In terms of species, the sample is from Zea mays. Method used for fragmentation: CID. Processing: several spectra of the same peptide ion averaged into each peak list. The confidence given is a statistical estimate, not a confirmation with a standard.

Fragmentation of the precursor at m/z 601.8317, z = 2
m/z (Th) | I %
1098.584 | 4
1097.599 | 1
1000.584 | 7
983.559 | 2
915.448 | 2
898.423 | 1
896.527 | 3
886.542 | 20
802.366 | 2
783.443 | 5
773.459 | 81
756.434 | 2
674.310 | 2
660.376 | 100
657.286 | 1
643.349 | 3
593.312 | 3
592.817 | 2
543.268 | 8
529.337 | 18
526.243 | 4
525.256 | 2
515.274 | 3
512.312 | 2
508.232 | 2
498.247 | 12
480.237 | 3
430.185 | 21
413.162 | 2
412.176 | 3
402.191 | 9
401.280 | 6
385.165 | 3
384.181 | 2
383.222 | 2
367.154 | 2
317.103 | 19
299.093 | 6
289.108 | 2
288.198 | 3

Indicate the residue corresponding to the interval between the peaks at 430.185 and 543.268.
gap=113.083; residue=leucine or isoleucine (L/I); residue mass=113.084

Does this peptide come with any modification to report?
No, nothing to report.

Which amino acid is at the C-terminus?
Arginine, i.e. R.

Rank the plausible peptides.
DSNLIMQLLR [near certain, 99%]

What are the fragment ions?
y2 (288.198), a3 (289.108), b3-H2O (299.093), b3 (317.103), y3 (401.280), a4 (402.191), b4-H2O (412.176), b4-NH3 (413.162), b4 (430.185), y4-NH3 (512.312), a5 (515.274), b5-H2O (525.256), b5-NH3 (526.243), y4 (529.337), b5 (543.268), prec-H2O++ (592.817), prec-NH3++ (593.312), y5-NH3 (643.349), b6-NH3 (657.286), y5 (660.376), b6 (674.310), y6-NH3 (756.434), y6 (773.459), b7 (802.366), y7 (886.542), b8-NH3 (898.423), b8 (915.448), y8-NH3 (983.559), y8 (1000.584)

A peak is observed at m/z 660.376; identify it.
It is y5 at m/z 660.376: the last 5 residues (MQLLR), charge 1+.